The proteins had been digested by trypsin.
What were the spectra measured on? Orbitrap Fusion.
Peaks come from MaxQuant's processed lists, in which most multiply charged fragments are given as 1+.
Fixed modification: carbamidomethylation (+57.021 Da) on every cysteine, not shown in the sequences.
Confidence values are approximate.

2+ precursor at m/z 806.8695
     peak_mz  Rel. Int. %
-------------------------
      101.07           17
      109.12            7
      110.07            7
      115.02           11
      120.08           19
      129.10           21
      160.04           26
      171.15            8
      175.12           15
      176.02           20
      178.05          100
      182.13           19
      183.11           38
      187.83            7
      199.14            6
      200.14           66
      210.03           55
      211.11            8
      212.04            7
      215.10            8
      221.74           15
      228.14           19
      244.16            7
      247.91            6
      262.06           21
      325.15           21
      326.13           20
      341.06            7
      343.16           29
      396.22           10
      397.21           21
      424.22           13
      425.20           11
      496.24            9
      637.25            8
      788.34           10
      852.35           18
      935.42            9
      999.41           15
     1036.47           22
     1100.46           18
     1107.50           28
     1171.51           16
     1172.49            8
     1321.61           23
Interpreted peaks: 175.12 [y1 +R], 637.25 [y5], 852.35 [y7 +NT], 999.41 [y8 +F], 1100.46 [y9 +T], 1171.51 [y10 +A], 228.14 [b2 +QV], 343.16 [b3 +D], 935.42 [y8-CH4SO], 1036.47 [y9-CH4SO], 1107.50 [y10-CH4SO], 211.11 [b2-NH3], 325.15 [b3-H2O], 326.13 [b3-NH3], 424.22 [b4-H2O], 425.20 [b4-NH3], 496.24 [b5-NH3], 101.07 [a1], 200.14 [a2], 120.08 [imm(F)]
Proposed sequence: QVDVATFNTEGM[+15.9949]ER - 0.99
PTMs: oxidation on M12
Formula: C66H105N19O26S
Monoisotopic mass: 1611.7199 Da
Share of listed intensity explained: 45%
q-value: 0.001
Precursor neutral mass: 1611.724 Da
Residues whose order the peaks leave open: Q1-V2, N8-T9, E10-E13